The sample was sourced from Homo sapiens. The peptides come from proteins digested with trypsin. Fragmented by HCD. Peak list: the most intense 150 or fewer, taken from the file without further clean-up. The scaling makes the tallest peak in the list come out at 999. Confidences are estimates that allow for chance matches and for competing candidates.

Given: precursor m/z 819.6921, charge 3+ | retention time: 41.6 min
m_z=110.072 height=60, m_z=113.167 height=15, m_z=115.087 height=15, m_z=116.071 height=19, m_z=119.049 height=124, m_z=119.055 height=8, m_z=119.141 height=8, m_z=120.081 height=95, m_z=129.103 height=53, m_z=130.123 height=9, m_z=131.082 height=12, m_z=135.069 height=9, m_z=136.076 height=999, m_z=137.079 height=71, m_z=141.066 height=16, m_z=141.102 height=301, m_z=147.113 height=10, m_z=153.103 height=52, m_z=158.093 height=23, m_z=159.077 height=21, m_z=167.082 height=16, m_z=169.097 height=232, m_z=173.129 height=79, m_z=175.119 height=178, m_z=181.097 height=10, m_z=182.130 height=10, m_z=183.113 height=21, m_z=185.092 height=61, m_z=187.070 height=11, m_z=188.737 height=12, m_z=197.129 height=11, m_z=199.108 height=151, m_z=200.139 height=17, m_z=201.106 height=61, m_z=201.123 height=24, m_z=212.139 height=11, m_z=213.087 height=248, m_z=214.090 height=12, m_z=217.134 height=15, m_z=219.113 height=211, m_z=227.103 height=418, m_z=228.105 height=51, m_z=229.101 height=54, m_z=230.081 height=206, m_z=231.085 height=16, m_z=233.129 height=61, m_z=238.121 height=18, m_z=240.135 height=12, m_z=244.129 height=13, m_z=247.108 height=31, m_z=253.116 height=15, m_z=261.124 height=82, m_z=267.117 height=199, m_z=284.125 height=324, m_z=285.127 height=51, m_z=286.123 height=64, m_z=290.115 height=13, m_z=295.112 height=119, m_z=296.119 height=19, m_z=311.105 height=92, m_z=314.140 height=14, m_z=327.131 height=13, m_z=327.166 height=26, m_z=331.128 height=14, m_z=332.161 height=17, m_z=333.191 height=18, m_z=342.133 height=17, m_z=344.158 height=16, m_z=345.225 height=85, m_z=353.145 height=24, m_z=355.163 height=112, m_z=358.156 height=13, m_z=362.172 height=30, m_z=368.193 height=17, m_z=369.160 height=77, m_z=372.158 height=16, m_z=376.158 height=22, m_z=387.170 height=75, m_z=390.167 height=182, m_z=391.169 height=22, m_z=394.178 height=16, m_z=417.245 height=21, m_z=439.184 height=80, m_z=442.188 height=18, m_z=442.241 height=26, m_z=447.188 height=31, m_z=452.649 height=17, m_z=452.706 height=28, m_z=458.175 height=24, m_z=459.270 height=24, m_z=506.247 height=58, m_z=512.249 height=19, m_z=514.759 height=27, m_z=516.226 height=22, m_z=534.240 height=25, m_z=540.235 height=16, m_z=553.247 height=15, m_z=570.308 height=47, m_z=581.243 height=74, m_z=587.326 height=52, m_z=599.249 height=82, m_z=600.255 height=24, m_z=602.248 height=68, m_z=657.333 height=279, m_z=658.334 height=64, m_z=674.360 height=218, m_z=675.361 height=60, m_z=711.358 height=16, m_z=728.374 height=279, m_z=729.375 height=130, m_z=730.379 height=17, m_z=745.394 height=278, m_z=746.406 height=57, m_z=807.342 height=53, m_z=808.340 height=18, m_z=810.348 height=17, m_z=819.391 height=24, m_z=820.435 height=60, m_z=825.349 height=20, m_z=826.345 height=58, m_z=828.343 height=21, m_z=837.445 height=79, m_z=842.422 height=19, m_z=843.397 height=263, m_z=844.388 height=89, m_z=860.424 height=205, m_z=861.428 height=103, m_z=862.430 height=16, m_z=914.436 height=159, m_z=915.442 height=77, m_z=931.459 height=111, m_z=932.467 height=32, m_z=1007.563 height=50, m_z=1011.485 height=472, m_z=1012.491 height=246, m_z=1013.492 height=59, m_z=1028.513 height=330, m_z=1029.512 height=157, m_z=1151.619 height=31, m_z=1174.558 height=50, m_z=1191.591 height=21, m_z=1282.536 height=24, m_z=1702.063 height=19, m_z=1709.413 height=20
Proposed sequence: YMFPMGTPDPEYPADASQNGIR
Chance of being right: 90%
Modifications: none
Molecular formula: C108H157N27O35S2
Monoisotopic mass: 2456.0777 Da
Mass error: -9.4 ppm
Measured neutral mass: 2456.054 Da
Order taken from the database: Y1-M2, F3-T7, P8-Y12, G20-I21
Matched peaks:
  120.081 imm F
  131.082 internal-GT-CO
  136.076 imm Y
  137.079 imm Y iso1
  141.066 internal-GT-H2O
  141.102 internal-PA-CO
  158.093 y1-NH3
  159.077 internal-GT
  169.097 internal-PA
  175.119 y1
  181.097 internal-TP-H2O
  185.092 internal-PD-CO
  187.070 internal-AD
  199.108 internal-TP
  201.106 internal-PM-CO
  213.087 internal-PD
  214.090 internal-PD iso1
  227.103 internal-PE
  228.105 internal-PE iso1
  229.101 internal-PM
  233.129 internal-YP-CO
  261.124 internal-YP
  267.117 a2
  284.125 internal-PAD
  285.127 internal-PAD iso1
  286.123 internal-PMG
  290.115 internal-MGT
  295.112 b2
  296.119 b2 iso1
  332.161 internal-YPA
  342.133 internal-DPE
  345.225 y3
  355.163 internal-PADA
  372.158 internal-PEY-H2O
  387.170 internal-PMGT
  390.167 internal-PEY
  391.169 internal-PEY iso1
  439.184 internal-PDPE
  442.241 y4-NH3
  447.188 internal-YPAD
  459.270 y4
  506.247 y10-NH3²⁺
  514.759 y10²⁺
  570.308 y5-NH3
  587.326 y5
  599.249 internal-PMGTPD
  600.255 internal-PMGTPD iso1
  602.248 internal-PDPEY
  657.333 y6-NH3
  658.334 y6-NH3 iso1
  674.360 y6
  675.361 y6 iso1
  728.374 y7-NH3
  729.375 y7-NH3 iso1
  730.379 y7-NH3 iso2
  745.394 y7
  828.343 b7
  842.422 y8-H2O
  843.397 y8-NH3
  860.424 y8
  861.428 y8 iso1
  862.430 y8 iso2
  914.436 y9-NH3
  915.442 y9-NH3 iso1
  931.459 y9
  932.467 y9 iso1
  1011.485 y10-NH3
  1012.491 y10-NH3 iso1
  1013.492 y10-NH3 iso2
  1028.513 y10
  1029.512 y10 iso1
  1174.558 y11-NH3